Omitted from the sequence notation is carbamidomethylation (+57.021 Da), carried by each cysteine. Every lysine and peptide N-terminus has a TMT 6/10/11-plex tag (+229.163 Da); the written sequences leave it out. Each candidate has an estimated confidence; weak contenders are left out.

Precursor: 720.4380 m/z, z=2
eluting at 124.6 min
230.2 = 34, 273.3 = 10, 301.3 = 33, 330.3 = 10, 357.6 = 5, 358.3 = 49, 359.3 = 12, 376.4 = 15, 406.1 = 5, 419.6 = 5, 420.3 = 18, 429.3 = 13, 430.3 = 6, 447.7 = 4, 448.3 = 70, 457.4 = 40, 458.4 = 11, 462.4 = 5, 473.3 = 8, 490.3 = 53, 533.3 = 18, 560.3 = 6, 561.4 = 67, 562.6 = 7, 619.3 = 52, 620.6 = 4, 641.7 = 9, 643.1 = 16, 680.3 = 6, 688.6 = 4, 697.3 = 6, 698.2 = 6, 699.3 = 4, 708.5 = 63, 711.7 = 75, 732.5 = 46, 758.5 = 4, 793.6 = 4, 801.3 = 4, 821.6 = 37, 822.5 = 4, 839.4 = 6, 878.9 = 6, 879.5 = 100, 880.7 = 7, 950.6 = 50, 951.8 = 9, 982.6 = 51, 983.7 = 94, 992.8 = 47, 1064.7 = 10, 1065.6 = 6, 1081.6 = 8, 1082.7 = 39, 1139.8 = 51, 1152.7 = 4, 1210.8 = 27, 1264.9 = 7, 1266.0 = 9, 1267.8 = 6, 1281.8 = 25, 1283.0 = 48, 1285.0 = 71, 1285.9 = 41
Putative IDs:
1) AFIFLENK | secure
Protein match: H/ACA ribonucleoprotein complex subunit (PAPYR_1175, A0ABQ8USB6)
Observed mass: 1438.861 Da
Termini: one end was not made by the enzyme
Assignments: a1 at 273.3; b1 at 301.3; y1-H2O at 358.3; y1 at 376.4; a2 at 420.3; b2 at 448.3; y2-NH3 at 473.3; y2 at 490.3; a3 at 533.3; b3 at 561.4; y3 at 619.3; b4 at 708.5; precursor-H2O²⁺ at 711.7; y4 at 732.5; a5 at 793.6; b5 at 821.6; b5 M+1 at 822.5; y5 at 879.5; y5 M+1 at 880.7; b6 at 950.6; y6 at 992.8; b7 at 1064.7; b7 M+1 at 1065.6; y7 at 1139.8

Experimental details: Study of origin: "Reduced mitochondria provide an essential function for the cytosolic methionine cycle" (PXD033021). Source organism: Paratrimastix pyriformis. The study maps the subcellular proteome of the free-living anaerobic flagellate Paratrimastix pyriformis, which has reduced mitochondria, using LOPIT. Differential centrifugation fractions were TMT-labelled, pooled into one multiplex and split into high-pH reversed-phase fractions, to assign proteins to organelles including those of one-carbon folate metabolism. Experimental condition: material: cells; tmt channels: differential centrifugation subcellular fractions (LOPIT). Protease: trypsin. Instrument used: Orbitrap Fusion. Fragmentation used: CID. The fragment scans are low resolution (about ±0.5 m/z).